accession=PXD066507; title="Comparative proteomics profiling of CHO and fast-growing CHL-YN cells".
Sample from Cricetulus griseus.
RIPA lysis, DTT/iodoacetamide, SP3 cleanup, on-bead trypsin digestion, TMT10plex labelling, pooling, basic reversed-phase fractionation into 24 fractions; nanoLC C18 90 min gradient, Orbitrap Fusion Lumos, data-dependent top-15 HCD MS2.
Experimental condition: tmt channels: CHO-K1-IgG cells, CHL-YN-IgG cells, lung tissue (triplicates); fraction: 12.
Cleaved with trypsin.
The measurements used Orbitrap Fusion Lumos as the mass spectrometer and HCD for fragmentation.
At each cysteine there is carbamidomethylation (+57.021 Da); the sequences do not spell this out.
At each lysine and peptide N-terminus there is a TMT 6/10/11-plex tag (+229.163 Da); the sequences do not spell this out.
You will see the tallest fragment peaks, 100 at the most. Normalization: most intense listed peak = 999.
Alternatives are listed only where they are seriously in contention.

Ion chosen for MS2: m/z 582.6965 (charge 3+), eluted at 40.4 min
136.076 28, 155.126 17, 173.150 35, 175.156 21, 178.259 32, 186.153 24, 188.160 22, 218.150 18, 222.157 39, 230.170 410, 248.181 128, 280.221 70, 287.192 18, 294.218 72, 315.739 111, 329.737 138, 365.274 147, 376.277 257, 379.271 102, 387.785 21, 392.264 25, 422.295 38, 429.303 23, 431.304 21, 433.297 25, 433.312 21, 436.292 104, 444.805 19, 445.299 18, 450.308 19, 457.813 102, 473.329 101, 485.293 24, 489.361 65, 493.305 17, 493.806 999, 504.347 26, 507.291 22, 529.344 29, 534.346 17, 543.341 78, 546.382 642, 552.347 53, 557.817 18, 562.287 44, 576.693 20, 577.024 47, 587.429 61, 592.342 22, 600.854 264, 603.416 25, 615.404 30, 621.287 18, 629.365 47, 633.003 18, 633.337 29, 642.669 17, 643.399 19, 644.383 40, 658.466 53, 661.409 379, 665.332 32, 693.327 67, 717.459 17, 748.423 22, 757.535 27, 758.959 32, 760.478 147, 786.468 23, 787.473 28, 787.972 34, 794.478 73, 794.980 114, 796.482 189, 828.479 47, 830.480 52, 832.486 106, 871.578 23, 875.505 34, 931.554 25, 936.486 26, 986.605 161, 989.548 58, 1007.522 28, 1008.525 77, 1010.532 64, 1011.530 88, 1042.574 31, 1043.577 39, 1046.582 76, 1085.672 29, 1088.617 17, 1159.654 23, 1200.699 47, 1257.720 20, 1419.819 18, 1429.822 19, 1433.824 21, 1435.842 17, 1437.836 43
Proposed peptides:
1. KAVNDVN[Deamidated]GLK: confident
PTMs: deamidation on N7
Formula: C69[13C]12H139N16[15N]3O22
Calculated monoisotopic mass: 1745.0656 Da
Error: +1.2 ppm
Matched intensity: 60%
Bonds covered: 9 of 9
Protein's organism: Cricetulus griseus
Labelled peaks: b5^2 at 493.806, y3 at 546.382, tag ion at 230.170, y4 at 661.409, b7^2 at 600.854, y1 at 376.277, b5 at 986.605, y5 at 760.478, b2^2 at 329.737, b4^2 at 436.292, b3^2 at 379.271, b6^2 at 543.341, b1^2 at 294.218, y2 at 489.361, b1 at 587.429, y7 at 989.548, b2 at 658.466, b7 at 1200.699, b8^2 at 629.365, precursor-17^3 at 577.024, y4-17 at 644.383, y6 at 875.505, b6 at 1085.672, b3 at 757.535, b5-17^2 at 485.293, y9 at 1159.654, b4 at 871.578, b7-17^2 at 592.342, b8 at 1257.720, precursor-18^3 at 576.693, y4-18 at 643.399, y8 at 1088.617